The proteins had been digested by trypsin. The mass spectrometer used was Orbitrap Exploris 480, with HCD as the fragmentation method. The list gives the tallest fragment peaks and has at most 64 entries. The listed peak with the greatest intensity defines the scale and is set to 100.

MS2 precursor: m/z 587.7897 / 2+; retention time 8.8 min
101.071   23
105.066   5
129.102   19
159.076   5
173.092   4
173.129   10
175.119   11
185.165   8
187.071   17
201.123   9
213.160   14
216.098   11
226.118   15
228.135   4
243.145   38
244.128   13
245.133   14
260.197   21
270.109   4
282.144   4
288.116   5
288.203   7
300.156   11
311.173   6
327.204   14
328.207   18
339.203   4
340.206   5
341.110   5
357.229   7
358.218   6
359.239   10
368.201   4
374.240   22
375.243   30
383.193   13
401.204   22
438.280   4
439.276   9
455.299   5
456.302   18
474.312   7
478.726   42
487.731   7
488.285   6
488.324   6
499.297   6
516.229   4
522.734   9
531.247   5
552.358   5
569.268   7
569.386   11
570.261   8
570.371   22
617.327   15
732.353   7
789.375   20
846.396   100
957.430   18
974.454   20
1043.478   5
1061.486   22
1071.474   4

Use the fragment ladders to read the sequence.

The precursor m/z of 587.7897 at charge 2+ translates to a neutral mass of 1173.565 Da.

y series, C-terminal end first, starting from the mass of water plus a proton (19.018):
y1 175.119: +156.101 = R
y2 288.203: +113.084 = L/I
y3 359.239: +71.036 = A
y4 488.285: +129.046 = E
y5 617.327: +129.042 = E
y6 732.353: +115.026 = D
y7 789.375: +57.022 = G
y8 846.396: +57.021 = G
y9 974.454: +128.058 = Q
y10 1061.486: +87.032 = S
Final y -> MH+: 113.09 = L/I

So the match is LSQGGDEEALR, and its mass works out to 1173.563 Da. The mass differences alone cannot distinguish L from I.

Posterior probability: 99%
Ions assigned:
101.07	Q immonium
173.13	a2
175.12	y1
201.12	b2
216.10	int. SQ
288.20	y2
311.17	b3-H2O
359.24	y3
478.73	y9-H2O^2+
487.73	y9^2+
488.29	y4
522.73	y10-NH3^2+
531.25	y10^2+
617.33	y5
732.35	y6
789.38	y7
846.40	y8
957.43	y9-NH3
974.45	y9
1043.48	y10-H2O
1061.49	y10